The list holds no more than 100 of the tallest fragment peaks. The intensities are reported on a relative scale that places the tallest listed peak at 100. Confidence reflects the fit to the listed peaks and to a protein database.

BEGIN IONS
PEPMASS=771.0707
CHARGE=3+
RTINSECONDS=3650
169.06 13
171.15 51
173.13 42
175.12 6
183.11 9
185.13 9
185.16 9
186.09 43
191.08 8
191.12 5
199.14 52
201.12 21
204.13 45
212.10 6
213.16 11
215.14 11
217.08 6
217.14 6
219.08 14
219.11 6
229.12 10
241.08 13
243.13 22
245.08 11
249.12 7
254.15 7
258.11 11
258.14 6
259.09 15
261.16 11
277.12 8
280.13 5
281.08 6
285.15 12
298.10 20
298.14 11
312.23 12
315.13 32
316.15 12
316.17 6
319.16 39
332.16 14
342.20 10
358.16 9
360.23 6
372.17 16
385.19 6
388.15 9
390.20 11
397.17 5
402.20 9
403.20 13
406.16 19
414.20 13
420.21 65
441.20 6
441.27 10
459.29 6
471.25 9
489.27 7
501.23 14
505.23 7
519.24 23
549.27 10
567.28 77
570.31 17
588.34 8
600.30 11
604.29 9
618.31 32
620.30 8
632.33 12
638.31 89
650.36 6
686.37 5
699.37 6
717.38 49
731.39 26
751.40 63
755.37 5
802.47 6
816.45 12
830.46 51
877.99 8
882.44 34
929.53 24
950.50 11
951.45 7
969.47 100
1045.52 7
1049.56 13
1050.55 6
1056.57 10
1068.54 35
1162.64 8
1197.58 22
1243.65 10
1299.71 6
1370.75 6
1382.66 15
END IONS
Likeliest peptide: VVIEEFLVGQEVSMLAFTDGK
Confidence: high
Mods: none
Molecular formula: C105H167N23O33S
Precursor error: +3.7 ppm
Organism: Acetivibrio thermocellus
Observed mass: 2310.190 Da
Assignments:
204.13,y2
319.16,y3
420.21,y4
567.28,y5
638.31,y6
751.40,y7
882.44,y8
969.47,y9
1068.54,y10
1197.58,y11
1382.66,y13
199.14,b2
312.23,b3
441.27,b4
570.31,b5
717.38,b6
830.46,b7
929.53,b8
1243.65,b11
402.20,y4-H2O
549.27,y5-H2O
620.30,y6-H2O
699.37,b6-H2O
171.15,a2
802.47,a7
185.13,int. LA
185.16,int. VI-CO
186.09,int. GQ
191.08,int. SM-CO
191.12,int. AF-CO
201.12,int. EV-CO
213.16,int. VI
215.14,int. IE-CO
217.08,int. TD
219.08,int. SM
219.11,int. AF
229.12,int. EV
241.08,int. EE-H2O
243.13,int. IE
249.12,int. FT
258.11,int. QE
259.09,int. EE
261.16,int. FL
277.12,int. EF
285.15,int. VGQ
298.14,int. EVS-H2O
315.13,int. GQE
316.15,int. EVS
316.17,int. MLA
332.16,int. SML
342.20,int. VIE
360.23,int. FLV
372.17,int. IEE
388.15,int. EEF-H2O
390.20,int. EFL
403.20,int. SMLA
406.16,int. EEF
414.20,int. VGQE
471.25,int. VIEE
489.27,int. EFLV
519.24,int. IEEF

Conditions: Enzyme used for proteolysis: trypsin. Data were collected with HCD fragmentation on Q Exactive.